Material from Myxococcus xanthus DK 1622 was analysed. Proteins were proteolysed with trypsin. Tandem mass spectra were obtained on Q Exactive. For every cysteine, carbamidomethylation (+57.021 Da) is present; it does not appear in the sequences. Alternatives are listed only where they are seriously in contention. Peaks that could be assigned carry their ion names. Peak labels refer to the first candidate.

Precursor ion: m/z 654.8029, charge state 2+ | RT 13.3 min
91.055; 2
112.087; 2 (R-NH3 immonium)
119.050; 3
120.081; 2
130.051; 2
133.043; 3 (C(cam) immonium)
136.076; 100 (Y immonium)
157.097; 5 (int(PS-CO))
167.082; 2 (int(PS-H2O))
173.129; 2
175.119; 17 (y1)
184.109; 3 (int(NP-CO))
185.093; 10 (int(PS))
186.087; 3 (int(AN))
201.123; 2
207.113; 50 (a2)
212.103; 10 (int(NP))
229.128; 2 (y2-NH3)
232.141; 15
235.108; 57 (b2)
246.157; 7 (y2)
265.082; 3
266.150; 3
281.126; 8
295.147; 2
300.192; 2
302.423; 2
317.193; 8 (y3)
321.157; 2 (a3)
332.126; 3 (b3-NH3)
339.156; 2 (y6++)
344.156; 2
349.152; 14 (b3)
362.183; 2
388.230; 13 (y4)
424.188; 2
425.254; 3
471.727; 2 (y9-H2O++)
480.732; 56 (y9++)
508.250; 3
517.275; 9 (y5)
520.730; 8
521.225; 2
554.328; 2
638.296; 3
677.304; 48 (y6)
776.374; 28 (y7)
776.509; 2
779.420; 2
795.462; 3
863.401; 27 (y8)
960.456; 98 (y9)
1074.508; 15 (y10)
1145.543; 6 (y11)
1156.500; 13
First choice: YANPSVCEAAAR
Confidence: 0.99
Elemental formula: C54H85N17O19S | Calculated monoisotopic mass: 1307.5928 Da | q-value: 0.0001 | From protein: Lipoprotein (MXAN_3690, Q1D646) | Protein positions: 66-77 | Taxon: Myxococcus xanthus | Precursor neutral mass: 1307.591 Da